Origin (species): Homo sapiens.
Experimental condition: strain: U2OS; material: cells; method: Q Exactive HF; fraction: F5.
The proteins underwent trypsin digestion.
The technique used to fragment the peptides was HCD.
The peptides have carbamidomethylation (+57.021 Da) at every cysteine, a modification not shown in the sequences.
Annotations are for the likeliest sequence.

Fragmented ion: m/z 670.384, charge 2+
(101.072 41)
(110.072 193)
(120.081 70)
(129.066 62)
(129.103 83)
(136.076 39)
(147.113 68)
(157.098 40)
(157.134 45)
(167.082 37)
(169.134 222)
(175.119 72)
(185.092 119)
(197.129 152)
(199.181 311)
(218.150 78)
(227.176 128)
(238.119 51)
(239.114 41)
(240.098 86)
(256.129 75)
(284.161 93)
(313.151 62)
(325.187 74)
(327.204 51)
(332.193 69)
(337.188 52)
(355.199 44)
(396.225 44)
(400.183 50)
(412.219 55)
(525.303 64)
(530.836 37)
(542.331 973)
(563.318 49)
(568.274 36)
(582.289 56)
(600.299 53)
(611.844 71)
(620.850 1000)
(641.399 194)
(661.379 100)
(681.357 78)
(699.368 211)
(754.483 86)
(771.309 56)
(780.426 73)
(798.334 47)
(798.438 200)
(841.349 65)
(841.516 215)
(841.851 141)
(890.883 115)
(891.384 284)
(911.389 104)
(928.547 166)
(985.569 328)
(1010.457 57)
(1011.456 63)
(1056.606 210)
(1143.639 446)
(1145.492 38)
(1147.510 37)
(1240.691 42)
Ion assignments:
m/z 101.072: int AG-CO
m/z 129.066: int AG
m/z 129.103: y(1)-H2O
m/z 147.113: y(1)
m/z 157.098: int PS-CO
m/z 167.082: int PS-H2O
m/z 169.134: a(2)
m/z 185.092: int PS
m/z 197.129: b(2)
m/z 218.150: y(2)
m/z 238.119: int PSA-H2O
m/z 256.129: int PSA
m/z 284.161: b(3)
m/z 313.151: int PSAG
m/z 325.187: int PLN
m/z 327.204: a(4)
m/z 332.193: y(3)
m/z 337.188: b(4)-H2O
m/z 355.199: b(4)
m/z 396.225: int PLNA
m/z 400.183: int PSAGS
m/z 412.219: b(5)
m/z 525.303: y(5)-NH3
m/z 542.331: y(5)
m/z 563.318: y(12)-H2O^2
m/z 568.274: b(7)-H2O
m/z 611.844: y(13)-H2O^2
m/z 620.850: y(13)^2
m/z 641.399: y(6)
m/z 661.379: precursor-H2O^2
m/z 681.357: b(8)-H2O
m/z 699.368: b(8)
m/z 754.483: y(7)
m/z 780.426: b(9)-H2O
m/z 798.438: b(9)
m/z 841.516: y(8)
m/z 928.547: y(9)
m/z 985.569: y(10)
m/z 1056.606: y(11)
m/z 1143.639: y(12)
m/z 1240.691: y(13)
First choice: VPSAGSSLVPLNAK
Probability correct: 0.99
PTMs: none; Molecular formula: C59H102N16O19; Share of listed intensity explained: 74%; Bond coverage: 12 of 13; Protein's organism: Homo sapiens; Precursor neutral mass: 1338.753 Da; Order not fixed by the main ion series: P10-L11